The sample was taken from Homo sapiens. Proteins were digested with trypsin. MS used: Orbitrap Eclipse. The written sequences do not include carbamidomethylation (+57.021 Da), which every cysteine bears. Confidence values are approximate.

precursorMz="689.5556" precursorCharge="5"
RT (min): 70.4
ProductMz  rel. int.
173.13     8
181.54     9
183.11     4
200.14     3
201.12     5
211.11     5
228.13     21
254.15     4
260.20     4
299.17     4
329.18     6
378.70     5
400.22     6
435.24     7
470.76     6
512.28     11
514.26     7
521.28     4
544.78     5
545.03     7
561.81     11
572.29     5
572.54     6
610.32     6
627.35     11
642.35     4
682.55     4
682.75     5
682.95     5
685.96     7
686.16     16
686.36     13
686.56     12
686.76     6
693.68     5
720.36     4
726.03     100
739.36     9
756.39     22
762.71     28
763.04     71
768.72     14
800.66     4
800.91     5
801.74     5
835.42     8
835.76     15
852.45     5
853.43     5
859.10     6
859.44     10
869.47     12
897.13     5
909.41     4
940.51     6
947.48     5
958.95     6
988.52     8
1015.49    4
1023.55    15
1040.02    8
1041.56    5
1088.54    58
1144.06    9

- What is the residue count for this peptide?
  A total of 30 residues.

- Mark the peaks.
  y18+++ at 726.03; y18++ at 1088.54; b7 at 756.39; b2 at 228.13; p-NH3^5 at 686.16; b10-H2O at 1023.55; y21+++ isotope at 835.76; y19+++ at 768.72; p-NH3^5 isotope at 686.36; p-NH3^5 2nd isotope at 686.56; b8 at 869.47; b6 at 627.35; y22+++ isotope at 859.44; y19-NH3++ at 1144.06; b7-NH3 at 739.36; y21+++ at 835.42; internal TV-CO at 173.13; y8 at 988.52; y17++ at 1040.02; b5 at 514.26; p-H2O^5 at 685.96; b6-NH3 at 610.32; p-NH3^5 3rd isotope at 686.76; b4 at 400.22; internal TNI at 329.18; y22+++ at 859.10; b9 at 940.51; b10 at 1041.56; y17+++ at 693.68; b2-NH3 at 211.11; internal TV at 201.12; y20+++ at 801.74; b8-NH3 at 852.45; y15++ at 947.48; b3 at 299.17; internal TV-H2O at 183.11; y2 at 260.20; a2 at 200.14

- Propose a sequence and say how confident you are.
  LNATNIELATVQPGQNFHMFTKEELEEVIK
How sure: 0.99
Alternatives: none

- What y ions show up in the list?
  y2, y8, y15, y17, y18, y19, y20, y21 and y22.

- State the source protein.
  Proteasome subunit alpha type-5 (PSMA5, P28066), residues 210 to 239.

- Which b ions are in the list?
  b2, b3, b4, b5, b6, b7, b8, b9 and b10.